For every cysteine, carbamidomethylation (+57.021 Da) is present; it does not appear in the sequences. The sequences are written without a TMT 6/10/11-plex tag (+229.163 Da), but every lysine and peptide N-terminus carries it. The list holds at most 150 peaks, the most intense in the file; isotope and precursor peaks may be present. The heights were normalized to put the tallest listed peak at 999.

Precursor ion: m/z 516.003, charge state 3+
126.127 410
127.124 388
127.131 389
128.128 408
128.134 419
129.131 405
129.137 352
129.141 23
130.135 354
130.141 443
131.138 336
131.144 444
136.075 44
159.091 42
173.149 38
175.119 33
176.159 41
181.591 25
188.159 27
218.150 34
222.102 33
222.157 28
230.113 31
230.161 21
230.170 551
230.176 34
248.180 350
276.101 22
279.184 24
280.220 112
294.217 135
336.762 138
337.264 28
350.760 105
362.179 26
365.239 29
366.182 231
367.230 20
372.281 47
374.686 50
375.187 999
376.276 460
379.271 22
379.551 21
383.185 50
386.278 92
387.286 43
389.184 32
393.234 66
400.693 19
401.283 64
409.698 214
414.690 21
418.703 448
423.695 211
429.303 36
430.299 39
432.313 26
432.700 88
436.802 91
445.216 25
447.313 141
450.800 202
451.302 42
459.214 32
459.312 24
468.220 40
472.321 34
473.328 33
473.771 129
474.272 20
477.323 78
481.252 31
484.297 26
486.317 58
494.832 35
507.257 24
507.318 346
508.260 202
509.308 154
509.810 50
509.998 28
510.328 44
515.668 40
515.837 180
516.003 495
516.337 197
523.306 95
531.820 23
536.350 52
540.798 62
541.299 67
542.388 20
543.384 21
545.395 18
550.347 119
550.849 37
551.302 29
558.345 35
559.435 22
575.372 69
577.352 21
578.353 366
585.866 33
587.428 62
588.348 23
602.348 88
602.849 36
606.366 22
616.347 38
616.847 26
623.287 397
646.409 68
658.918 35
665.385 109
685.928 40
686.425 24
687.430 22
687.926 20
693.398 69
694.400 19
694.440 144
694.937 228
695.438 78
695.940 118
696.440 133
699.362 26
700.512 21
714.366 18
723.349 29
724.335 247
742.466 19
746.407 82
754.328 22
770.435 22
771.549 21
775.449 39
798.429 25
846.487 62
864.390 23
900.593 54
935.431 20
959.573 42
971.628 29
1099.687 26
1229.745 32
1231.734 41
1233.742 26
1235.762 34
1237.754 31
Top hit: KIAEAQAK
Assignment confidence: 0.99
Runners-up: none found
Mods: only the fixed ones
Chemical formula: C61[13C]12H127N14[15N]3O18
Theoretical neutral mass: 1544.9859 Da
Intensity explained: 47%
Protein's organism: Rattus norvegicus
Measured neutral mass: 1544.987 Da
Fragment annotation: 376.276 -> y(1) +K, 447.313 -> y(2) +A, 575.372 -> y(3) +Q, 646.409 -> y(4) +A, 775.449 -> y(5) +E, 846.487 -> y(6) +A, 959.573 -> y(7) +I, 587.428 -> b(1) +K, 294.217 -> b(1)^2+, 700.512 -> b(2) +I, 350.760 -> b(2)^2+, 771.549 -> b(3) +A, 386.278 -> b(3)^2+, 900.593 -> b(4) +E, 450.800 -> b(4)^2+, 971.628 -> b(5) +A, 486.317 -> b(5)^2+, 1099.687 -> b(6) +Q, 550.347 -> b(6)^2+, 585.866 -> b(7)^2+ +A, 429.303 -> y(2)-H2O, 558.345 -> y(3)-NH3, 577.352 -> b(7)-NH3^2+, 559.435 -> a(1), 509.998 -> p-H2O^3+, 510.328 -> p-NH3^3+, 516.003 -> p^3+, 230.170 -> whole tag, 126.127 -> reporter ion, 127.124 -> reporter ion, 127.131 -> reporter ion, 128.128 -> reporter ion, 128.134 -> reporter ion, 129.131 -> reporter ion, 129.137 -> reporter ion, 129.141 -> reporter ion, 130.135 -> reporter ion, 130.141 -> reporter ion, 131.138 -> reporter ion, 131.144 -> reporter ion, 451.302 -> b(4)^2+ isotope, 516.337 -> p^3+ isotope, 550.849 -> b(6)^2+ isotope

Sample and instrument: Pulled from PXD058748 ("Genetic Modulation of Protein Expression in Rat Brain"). Origin (species): Rattus norvegicus. Sample conditions: material: whole brain. The digestion used trypsin. These are HCD spectra acquired on Orbitrap Fusion.